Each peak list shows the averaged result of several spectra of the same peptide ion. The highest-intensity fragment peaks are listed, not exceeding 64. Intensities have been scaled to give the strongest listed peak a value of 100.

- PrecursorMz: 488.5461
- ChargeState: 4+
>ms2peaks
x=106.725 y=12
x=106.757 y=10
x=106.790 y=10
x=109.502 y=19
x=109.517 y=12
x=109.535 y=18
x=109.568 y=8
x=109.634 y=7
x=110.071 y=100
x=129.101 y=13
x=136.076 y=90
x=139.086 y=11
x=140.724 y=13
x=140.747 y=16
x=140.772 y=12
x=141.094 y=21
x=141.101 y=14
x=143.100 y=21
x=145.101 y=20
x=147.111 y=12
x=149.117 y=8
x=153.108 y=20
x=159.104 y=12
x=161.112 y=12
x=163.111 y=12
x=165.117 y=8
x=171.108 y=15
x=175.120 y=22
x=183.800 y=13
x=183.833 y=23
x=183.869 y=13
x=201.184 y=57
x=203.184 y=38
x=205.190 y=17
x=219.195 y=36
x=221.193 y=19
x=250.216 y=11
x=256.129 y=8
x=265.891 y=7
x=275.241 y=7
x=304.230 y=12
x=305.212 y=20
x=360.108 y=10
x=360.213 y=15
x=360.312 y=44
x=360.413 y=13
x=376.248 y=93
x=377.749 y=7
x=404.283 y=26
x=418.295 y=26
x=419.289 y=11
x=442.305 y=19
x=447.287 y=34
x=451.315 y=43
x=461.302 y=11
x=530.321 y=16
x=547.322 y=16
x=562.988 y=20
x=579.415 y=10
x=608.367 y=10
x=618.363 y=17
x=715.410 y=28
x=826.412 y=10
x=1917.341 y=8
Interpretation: [+304.2054]-AATYDEIK[+304.2054]K[+304.2054]
Match confidence: 99%
Other contenders: none close
Modifications: an iTRAQ 8-plex tag on the N-terminus, an iTRAQ 8-plex tag on K8 and an iTRAQ 8-plex tag on K9; Elemental formula: C67[13C]21H147N20[15N]3O25; Backbone bonds with an ion: 5 of 8
Fragment matches: 136.076 -> immonium Y, 305.212 -> cleaved tag, 376.248 -> b1, 419.289 -> a2, 442.305 -> y2++, 447.287 -> b2, 451.315 -> y1, 530.321 -> b3-H2O, 826.412 -> b5

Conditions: Origin (species): Arabidopsis thaliana. Fragmentation method: HCD.